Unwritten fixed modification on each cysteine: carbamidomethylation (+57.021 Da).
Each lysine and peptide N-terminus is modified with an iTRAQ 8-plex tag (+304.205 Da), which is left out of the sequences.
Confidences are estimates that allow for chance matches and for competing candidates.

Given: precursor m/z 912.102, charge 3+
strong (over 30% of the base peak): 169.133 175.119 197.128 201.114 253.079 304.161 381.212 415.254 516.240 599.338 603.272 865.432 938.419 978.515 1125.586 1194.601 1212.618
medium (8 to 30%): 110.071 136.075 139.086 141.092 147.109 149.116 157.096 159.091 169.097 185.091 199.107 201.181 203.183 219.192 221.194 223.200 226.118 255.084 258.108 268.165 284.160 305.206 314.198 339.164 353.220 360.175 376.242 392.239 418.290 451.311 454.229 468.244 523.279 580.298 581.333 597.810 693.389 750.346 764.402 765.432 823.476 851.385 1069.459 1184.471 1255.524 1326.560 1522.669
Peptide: SMGIGDLFSPVAADMSTFSPDER
Est. probability: 99%
PTMs: only the fixed ones
Molecular formula: C111[13C]7H184N29[15N]O40S2
Calculated monoisotopic mass: 2733.2933 Da
Intensity explained: 55%
Backbone bonds with an ion: 19 of 22
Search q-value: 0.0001
Observed mass: 2733.284 Da
Specificity: one end was not made by the enzyme
Order not fixed by the main ion series: G5-D6, P10-V11, P20-D21
Interpreted peaks:
  157.096 int SP-CO
  169.133 int PV-CO
  175.119 y1
  185.091 int SP
  197.128 int PV
  258.108 int AAD
  268.165 int PVA
  284.160 int SPV
  304.161 y2
  392.239 b1
  454.229 int PVAAD
  516.240 y4
  523.279 b2
  580.298 b3
  603.272 y5
  693.389 b4
  750.346 y6
  851.385 y7
  865.432 b6
  938.419 y8
  978.515 b7
  1069.459 y9
  1125.586 b8
  1184.471 y10
  1194.601 b9-H2O
  1212.618 b9
  1255.524 y11
  1326.560 y12
  1522.669 y14

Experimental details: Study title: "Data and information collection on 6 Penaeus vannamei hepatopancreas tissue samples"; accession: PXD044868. In terms of species, the sample is from Penaeus vannamei. The sample: material: hepatopancreas; treatment: white spot syndrome virus infection; time: 12 h post infection. Cleaved with trypsin. What were the spectra measured on? Q Exactive HF.